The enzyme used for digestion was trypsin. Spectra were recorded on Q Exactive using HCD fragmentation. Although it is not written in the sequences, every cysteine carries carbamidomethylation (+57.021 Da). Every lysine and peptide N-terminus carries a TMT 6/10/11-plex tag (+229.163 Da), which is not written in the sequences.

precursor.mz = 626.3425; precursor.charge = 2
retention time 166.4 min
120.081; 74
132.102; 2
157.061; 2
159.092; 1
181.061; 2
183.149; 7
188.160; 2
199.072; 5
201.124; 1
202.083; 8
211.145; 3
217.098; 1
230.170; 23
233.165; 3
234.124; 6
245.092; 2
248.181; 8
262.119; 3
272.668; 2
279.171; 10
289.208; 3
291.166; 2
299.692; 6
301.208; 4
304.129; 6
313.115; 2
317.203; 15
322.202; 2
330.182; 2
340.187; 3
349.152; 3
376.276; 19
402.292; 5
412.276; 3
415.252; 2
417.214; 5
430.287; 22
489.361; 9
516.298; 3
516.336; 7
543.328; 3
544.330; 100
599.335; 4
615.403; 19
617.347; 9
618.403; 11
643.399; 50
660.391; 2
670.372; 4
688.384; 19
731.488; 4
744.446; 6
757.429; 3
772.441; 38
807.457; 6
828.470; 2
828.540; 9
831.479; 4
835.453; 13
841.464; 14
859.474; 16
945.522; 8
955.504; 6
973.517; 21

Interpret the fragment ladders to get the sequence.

The 2+ precursor ion, m/z 626.3425, has neutral mass 1250.670 Da.

The b-ion series, read from the N-terminus, with a start of 1.007 (one proton):
b1 317.203: +316.196 = S with the terminal +229.16
b2 430.287: +113.084 = L/I
b3 544.330: +114.043 = N
b4 643.399: +99.069 = V
b5 772.441: +129.042 = E
b6 859.474: +87.033 = S
b7 973.517: +114.043 = N
How far from the last b ion to MH+ minus water? 260.15 = a gap, perhaps F + L/I

Combined: SLNVESN[260.15]. These steps give only the mass of each gap. Each L may be isoleucine.

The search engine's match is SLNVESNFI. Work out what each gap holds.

FI weighs 260.152, for the gap of 260.15.
Whole peptide: calculated 1250.671 Da, measured 1250.670.

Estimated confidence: high, 99%
Matched peaks: F immonium 120.081; y1+ 132.102; int. SN 202.083; tag ion 230.170; int. NF-CO 234.124; int. NF 262.119; y2+ 279.171; a1+ 289.208; b1+ 317.203; int. SNF 349.152; a2+ 402.292; b2-H2O+ 412.276; b2+ 430.287; a3+ 516.336; b3+ 544.330; a4+ 615.403; b4+ 643.399; a5+ 744.446; b5+ 772.441; a6+ 831.479; b6-H2O+ 841.464; b6+ 859.474; a7+ 945.522; b7-H2O+ 955.504; b7+ 973.517